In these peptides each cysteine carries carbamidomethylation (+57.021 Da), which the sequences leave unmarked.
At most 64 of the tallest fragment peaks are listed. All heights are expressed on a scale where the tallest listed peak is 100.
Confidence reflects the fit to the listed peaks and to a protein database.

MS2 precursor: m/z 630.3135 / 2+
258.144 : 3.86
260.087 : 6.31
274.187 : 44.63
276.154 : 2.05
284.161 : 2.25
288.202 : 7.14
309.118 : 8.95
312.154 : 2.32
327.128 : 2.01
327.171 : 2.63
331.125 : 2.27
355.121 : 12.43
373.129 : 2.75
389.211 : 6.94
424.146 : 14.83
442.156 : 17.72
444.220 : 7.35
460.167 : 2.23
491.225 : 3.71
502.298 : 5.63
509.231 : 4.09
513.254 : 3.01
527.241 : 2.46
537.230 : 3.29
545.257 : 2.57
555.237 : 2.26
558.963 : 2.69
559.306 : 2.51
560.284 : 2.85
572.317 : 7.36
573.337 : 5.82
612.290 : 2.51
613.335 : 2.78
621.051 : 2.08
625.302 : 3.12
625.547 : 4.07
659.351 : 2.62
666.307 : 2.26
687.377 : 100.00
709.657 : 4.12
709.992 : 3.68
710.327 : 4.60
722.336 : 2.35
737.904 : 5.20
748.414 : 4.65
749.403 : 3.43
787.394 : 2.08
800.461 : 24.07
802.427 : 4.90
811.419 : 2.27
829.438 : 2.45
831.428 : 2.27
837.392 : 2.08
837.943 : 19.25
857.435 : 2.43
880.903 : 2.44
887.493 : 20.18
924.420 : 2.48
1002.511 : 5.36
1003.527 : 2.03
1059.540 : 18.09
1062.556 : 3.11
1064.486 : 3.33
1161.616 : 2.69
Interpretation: EAGDSLGGAIDVR
Confidence: 99%
Theoretical neutral mass: 1258.6153 Da
Mass error: -2.3 ppm
Share of listed intensity explained: 60%
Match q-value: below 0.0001
Source protein: Chorismate synthase (aroC, A0AAE6KSR8)
Position in protein: 201-213
Taxon: Myxococcus xanthus
Order not fixed by the main ion series: E1-A2, V12-R13
Marked peaks:
258.144,SLG internal
260.087,GDS internal
274.187,y2
331.125,AGDS internal
355.121,b4-H2O
389.211,y3
442.156,b5-H2O
460.167,b5
502.298,y4
555.237,b6-H2O
573.337,y5
613.335,y6-NH3
687.377,y7
800.461,y8
887.493,y9
1002.511,y10
1059.540,y11

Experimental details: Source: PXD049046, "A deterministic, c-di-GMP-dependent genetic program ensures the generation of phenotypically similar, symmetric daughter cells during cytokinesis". Material from Myxococcus xanthus was analysed. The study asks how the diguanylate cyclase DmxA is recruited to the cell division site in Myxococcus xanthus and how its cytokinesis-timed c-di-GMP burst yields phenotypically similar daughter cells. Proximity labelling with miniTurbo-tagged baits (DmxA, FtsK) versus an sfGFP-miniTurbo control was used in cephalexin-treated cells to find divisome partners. Conditions of this sample: material: cells; treatment: biotin 100 µM and cephalexin 35 µg/ml; time: 4 h; medium: 1% CTT liquid medium; extract: streptavidin enrichment of biotinylated proteins, on-bead tryptic digest. Cleaved with trypsin. Mass spectrometer Orbitrap Exploris 480, fragmentation HCD.